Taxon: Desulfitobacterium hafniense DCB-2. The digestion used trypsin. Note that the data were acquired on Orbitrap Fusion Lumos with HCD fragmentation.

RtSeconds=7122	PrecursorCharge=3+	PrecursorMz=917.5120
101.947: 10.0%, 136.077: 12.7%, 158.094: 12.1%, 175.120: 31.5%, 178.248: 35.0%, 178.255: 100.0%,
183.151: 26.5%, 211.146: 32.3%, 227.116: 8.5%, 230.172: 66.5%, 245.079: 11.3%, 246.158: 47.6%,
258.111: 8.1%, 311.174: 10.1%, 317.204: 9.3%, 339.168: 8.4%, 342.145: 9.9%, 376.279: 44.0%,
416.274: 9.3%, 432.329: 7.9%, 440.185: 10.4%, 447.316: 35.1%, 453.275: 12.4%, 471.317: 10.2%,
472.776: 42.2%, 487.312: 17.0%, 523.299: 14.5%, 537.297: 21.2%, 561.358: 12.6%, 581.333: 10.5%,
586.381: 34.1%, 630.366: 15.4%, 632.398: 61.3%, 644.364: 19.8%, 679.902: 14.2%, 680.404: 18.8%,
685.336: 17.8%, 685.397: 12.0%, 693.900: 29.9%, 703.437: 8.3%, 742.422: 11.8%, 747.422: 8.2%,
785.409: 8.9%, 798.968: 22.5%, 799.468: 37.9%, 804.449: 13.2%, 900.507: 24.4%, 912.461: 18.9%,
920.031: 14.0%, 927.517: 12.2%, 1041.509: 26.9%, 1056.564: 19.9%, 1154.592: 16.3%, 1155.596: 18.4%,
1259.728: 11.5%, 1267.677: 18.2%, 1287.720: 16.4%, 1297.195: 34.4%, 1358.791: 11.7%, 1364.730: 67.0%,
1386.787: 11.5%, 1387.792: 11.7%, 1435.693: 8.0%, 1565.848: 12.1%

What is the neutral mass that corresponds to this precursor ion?
In daltons, 2749.514, from (m/z − 1.00728) × 3.

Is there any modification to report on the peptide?
Yes. Present: a TMT 6/10/11-plex tag on the N-terminus.

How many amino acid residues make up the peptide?
Peptide length = 22 residues.

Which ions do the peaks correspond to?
{"y1 +R": 175.120, "y2 +A": 246.158, "y5 +FYE": 685.336, "y7 +QV": 912.461, "y8 +E": 1041.509, "y9 +I": 1154.592, "y10 +L": 1267.677, "y11 +P": 1364.730, "b1 +[TMT6plex]-S": 317.204, "b2 +V": 416.274, "b3 +A": 487.312, "b4 +V": 586.381, "b7(2+) +SRD": 472.776, "b8(2+) +E": 537.297, "b10 +LT": 1287.720, "b10(2+)": 644.364, "b11 +V": 1386.787, "b11(2+)": 693.900, "b12(2+) +P": 742.422, "b13(2+) +L": 798.968, "b15(2+) +IE": 920.031, "y1-NH3": 158.094, "b7-NH3": 927.517, "b8-NH3": 1056.564, "a10": 1259.728, "a11": 1358.791, "int(PL-CO)": 183.151, "int(PL)": 211.146, "int(DE)": 245.079, "int(EQ)": 258.111, "int(FYE)": 440.185, "int(PLIE)": 453.275, "int(PLIEQ)": 581.333, "int(PLIEQV)": 680.404, "imm. Y": 136.077, "intact tag": 230.172, "b13(2+) M+1": 799.468, "y9 M+1": 1155.596, "b11 M+1": 1387.792}

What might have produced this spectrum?
1) [TMT6plex]-SVAVSRDELTVPLIEQVFYEAR (99%)

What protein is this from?
ATP-dependent RNA helicase CshA (Dhaf_3118, B8G080), residues 208 to 229.